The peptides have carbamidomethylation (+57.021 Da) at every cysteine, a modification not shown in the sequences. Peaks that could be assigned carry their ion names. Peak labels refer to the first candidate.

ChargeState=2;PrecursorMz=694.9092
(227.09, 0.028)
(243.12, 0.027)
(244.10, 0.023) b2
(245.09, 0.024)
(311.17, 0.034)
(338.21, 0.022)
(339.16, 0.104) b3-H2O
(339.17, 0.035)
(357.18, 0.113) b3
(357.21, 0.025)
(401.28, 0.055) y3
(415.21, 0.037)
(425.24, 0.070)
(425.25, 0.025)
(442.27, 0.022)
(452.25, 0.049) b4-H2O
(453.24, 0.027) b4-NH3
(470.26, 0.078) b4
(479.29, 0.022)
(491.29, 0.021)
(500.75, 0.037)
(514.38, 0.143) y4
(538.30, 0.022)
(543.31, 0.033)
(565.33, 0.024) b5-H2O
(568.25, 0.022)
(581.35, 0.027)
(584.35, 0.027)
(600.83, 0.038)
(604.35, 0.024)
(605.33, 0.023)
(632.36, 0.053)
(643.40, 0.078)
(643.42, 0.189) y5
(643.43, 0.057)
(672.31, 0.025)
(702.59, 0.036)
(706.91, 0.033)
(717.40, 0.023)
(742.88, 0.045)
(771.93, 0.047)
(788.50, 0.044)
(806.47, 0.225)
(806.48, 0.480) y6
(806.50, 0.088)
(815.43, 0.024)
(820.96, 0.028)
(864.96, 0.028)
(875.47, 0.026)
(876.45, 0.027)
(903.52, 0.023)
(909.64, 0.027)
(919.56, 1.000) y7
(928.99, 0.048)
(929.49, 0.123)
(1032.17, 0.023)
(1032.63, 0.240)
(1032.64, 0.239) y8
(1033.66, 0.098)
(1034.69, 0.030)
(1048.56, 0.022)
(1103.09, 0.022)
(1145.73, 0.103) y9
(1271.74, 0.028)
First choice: ENLIIYELLLR
Assignment confidence: high, 99%
Mods: none | Formula: C65H109N15O18 | Monoisotopic mass: 1387.8075 Da | Share of listed intensity explained: 54% | Bonds covered: 7 of 10 | From protein: T9SS C-terminal target domain-containing protein (D1632_01235, A0A3M7LGC4) | Position in protein: 372-382 | Species: Chryseobacterium nematophagum | Observed mass: 1387.804 Da | Order not shown by the fragments: E1-N2, L9-R11

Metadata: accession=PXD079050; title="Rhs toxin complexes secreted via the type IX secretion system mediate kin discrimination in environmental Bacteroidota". Taxon: Chryseobacterium nematophagum. Conditions of this sample: material: culture supernatant (secreted proteins); genotype: wild type; time: overnight culture; extract: TCA precipitation. The proteins underwent trypsin digestion. These spectra were measured on timsTOF HT.